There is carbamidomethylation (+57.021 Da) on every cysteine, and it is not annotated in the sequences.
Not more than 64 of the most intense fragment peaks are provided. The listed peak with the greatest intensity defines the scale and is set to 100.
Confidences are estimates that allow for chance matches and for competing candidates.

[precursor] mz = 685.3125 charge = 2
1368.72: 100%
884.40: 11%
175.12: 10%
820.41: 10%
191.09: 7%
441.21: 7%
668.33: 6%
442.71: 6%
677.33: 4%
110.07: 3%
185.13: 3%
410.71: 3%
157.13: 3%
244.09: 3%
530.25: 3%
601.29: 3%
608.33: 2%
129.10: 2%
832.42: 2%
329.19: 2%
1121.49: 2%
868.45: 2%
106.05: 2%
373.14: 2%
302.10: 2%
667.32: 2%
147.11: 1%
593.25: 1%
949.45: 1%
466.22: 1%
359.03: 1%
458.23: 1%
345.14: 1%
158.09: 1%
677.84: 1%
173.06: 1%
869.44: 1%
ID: LAGDEPDAAHM[Oxidation]AR
Certainty: 0.90
Formula: C55H88N18O21S
Precursor mass error: +0.9 ppm
Taxon: Streptomyces rimosus
Observed mass: 1368.610 Da
Residues whose order the peaks leave open: L1-A2, G3-E5, P6-A8, H10-A12
Fragment ions: 110.07 [immonium H] | 157.13 [a2] | 158.09 [y1-NH3] | 175.12 [y1] | 185.13 [b2] | 244.09 [internal AGD] | 302.10 [internal GDE] | 329.19 [y3-CH4SO] | 373.14 [internal AGDE] | 410.71 [y8-CH4SO++] | 442.71 [y8++] | 530.25 [y4] | 593.25 [y11++] | 601.29 [y5] | 608.33 [y6-CH4SO] | 884.40 [y8] | 949.45 [y9-CH4SO] | 1121.49 [y11-CH4SO]

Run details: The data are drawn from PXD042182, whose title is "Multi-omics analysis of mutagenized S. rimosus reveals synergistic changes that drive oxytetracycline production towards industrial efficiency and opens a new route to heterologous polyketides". The analysed material came from Streptomyces rimosus subsp. rimosus. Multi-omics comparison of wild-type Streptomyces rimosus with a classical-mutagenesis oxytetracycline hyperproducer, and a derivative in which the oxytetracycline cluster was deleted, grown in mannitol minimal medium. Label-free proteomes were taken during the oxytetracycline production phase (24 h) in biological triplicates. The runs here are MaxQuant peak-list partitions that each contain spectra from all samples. Conditions of this sample: material: cells. The peptides come from proteins digested with trypsin. The spectra were recorded on Q Exactive HF. The software merged each recognised isotope cluster into one peak at charge 1.